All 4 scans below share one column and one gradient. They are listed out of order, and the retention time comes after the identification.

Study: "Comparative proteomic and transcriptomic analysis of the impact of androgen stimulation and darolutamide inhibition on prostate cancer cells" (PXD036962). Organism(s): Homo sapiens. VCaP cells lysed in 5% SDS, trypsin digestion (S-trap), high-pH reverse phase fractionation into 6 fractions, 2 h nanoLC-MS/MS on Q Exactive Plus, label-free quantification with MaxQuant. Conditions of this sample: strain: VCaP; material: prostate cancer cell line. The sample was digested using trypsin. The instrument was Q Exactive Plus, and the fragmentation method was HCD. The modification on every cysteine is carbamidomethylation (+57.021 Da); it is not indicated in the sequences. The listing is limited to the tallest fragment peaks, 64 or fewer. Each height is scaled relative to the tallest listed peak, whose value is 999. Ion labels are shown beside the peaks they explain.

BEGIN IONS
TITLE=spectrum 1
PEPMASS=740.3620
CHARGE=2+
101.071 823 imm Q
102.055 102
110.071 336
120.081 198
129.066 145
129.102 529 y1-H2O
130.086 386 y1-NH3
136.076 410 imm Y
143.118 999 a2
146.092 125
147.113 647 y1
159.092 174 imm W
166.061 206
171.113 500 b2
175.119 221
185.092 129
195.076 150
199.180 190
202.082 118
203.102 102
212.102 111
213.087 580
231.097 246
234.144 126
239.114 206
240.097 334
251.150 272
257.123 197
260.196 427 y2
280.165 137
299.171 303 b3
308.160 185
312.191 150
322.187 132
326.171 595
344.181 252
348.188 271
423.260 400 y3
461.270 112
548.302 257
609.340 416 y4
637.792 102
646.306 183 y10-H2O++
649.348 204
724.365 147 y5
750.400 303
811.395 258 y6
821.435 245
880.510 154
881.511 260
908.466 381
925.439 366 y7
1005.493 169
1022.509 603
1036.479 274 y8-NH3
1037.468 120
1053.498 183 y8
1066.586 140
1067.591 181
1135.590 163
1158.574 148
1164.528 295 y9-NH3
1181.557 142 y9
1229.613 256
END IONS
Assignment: GLQQQNSDWYLK
Assignment confidence: 99%
Retention time: 55.8 min

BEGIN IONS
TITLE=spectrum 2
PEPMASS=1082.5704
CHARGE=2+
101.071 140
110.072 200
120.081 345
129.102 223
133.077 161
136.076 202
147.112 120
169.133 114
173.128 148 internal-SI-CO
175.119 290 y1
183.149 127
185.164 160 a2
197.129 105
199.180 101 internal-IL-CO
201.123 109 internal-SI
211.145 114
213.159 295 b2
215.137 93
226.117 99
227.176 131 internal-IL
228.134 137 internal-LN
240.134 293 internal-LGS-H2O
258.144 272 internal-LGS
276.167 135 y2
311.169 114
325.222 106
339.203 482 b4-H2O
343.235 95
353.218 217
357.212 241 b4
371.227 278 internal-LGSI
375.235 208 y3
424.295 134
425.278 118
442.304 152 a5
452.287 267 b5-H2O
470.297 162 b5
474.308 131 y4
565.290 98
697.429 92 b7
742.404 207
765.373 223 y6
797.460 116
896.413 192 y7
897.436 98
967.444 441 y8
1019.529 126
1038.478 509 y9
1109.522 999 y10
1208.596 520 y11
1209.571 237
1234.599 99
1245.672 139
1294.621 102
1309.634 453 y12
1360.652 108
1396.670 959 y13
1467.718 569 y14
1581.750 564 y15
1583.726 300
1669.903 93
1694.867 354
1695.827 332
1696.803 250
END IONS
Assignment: VLGSILNASTVAAAMCMVVTR
Assignment confidence: 99%
Retention time: 104.3 min

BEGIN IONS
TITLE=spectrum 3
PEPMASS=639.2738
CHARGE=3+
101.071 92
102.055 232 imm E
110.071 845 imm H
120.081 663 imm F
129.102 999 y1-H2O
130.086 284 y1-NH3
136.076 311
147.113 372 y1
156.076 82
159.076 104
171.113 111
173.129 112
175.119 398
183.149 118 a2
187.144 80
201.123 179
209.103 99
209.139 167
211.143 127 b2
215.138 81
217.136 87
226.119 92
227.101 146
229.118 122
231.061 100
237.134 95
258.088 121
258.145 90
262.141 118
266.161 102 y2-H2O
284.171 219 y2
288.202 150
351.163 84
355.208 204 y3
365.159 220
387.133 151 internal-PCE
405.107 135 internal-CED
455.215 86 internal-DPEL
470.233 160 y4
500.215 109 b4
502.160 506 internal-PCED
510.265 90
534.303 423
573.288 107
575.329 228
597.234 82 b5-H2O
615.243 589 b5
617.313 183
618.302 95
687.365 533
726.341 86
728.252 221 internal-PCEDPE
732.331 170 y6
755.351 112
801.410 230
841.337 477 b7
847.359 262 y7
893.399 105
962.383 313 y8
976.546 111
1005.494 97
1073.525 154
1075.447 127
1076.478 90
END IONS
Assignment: LPCEDPELDDDFDAHK
Assignment confidence: 99%
Retention time: 52.2 min

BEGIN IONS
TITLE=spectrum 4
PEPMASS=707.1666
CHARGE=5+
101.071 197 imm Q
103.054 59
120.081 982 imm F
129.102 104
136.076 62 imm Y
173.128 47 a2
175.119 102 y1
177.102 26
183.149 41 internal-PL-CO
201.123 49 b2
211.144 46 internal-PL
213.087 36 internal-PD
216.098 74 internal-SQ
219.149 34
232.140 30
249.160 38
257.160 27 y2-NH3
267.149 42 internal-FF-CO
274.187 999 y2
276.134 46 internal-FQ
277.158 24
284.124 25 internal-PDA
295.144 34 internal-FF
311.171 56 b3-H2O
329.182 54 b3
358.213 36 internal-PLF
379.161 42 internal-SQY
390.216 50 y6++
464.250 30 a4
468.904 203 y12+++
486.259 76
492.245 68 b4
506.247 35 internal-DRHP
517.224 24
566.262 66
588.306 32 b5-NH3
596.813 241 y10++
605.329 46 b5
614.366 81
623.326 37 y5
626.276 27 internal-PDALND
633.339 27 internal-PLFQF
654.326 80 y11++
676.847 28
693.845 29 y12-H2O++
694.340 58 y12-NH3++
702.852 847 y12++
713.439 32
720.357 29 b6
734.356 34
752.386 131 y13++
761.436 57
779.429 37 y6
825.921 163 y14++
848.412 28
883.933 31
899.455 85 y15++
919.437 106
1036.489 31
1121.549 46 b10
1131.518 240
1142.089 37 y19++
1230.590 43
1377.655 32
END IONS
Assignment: LSQYLDSSQVKPLFQFFVPDALNDRHPDVR
Assignment confidence: 99%
Retention time: 85.0 min